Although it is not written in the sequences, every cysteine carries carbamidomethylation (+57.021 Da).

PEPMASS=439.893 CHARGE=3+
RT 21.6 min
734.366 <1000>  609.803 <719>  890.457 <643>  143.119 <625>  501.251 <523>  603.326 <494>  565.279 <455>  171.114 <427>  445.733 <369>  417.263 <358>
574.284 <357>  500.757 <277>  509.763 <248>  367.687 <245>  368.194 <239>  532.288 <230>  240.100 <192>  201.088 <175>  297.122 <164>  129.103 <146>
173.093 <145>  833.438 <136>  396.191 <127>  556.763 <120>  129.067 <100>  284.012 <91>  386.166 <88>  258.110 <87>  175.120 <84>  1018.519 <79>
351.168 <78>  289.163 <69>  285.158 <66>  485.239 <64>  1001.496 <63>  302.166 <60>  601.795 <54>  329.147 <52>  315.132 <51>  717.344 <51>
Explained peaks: 175.12 is y1; 289.16 is y2; 417.26 is y3; 532.29 is y4; 603.33 is y5; 302.17 is y5(2+); 734.37 is y6; 367.69 is y6(2+); 833.44 is y7; 890.46 is y8; 445.73 is y8(2+); 1018.52 is y9; 509.76 is y9(2+); 574.28 is y10(2+); 609.80 is y11(2+); 171.11 is b2; 485.24 is b5; 717.34 is y6-17; 1001.50 is y9-17; 500.76 is y9-18(2+); 501.25 is y9-17(2+); 565.28 is y10-18(2+); 143.12 is a2; 173.09 is int(AE-28); 201.09 is int(AE); 240.10 is int(EQ-18); 258.11 is int(EQ); 285.16 is int(QGV); 297.12 is int(EQG-18); 315.13 is int(EQG); 329.15 is int(AEQ)
Match: VAEQGVMADKNR
Est. probability: 99%
Modified residues: none
Share of listed intensity explained: 89%
Protein match: SH3 domain-binding protein 5-like (SH3BP5L, Q7L8J4)
Protein positions: 153-164
Protein's organism: Homo sapiens
Order not shown by the fragments: none

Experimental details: The sample originates from Homo sapiens. Precursor fragmentation: HCD.